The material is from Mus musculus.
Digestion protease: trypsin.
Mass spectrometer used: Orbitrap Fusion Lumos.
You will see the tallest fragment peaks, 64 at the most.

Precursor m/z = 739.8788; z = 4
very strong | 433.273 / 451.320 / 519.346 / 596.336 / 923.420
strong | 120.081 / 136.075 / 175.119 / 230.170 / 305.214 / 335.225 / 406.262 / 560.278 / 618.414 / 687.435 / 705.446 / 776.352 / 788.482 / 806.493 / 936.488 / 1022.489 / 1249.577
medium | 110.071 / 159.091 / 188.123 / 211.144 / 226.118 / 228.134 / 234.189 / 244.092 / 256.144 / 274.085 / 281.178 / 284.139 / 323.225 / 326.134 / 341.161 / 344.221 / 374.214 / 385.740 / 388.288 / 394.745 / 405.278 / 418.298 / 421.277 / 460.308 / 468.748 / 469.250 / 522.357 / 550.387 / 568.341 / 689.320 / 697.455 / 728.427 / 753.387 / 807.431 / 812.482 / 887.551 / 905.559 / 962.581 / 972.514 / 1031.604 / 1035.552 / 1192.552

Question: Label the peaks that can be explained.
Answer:
* 110.071 = imm. H
* 120.081 = imm. F
* 136.075 = imm. Y
* 159.091 = imm. W
* 305.214 = tag ion
* 341.161 = internal PWG
* 405.278 = a1+
* 433.273 = b1+
* 451.320 = y1+
* 550.387 = y2+
* 568.341 = a2+
* 596.336 = b2+
* 697.455 = y3+
* 812.482 = y4+
* 936.488 = b5+
* 972.514 = y5+
* 1035.552 = b6+

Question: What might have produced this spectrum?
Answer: (tmtpro)-QYPWGVVQVENENHC(cam)DFVK(tmtpro)
Match probability: 0.99

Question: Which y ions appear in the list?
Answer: y1, y2, y3, y4 and y5.

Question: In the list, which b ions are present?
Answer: b1, b2, b5 and b6.

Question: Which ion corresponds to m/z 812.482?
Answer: That's y4+ at m/z 812.482, in other words the last 4 residues (DFVK), charge 1+.

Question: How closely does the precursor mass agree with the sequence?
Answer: Expected m/z 739.8781; deviation +0.9 ppm.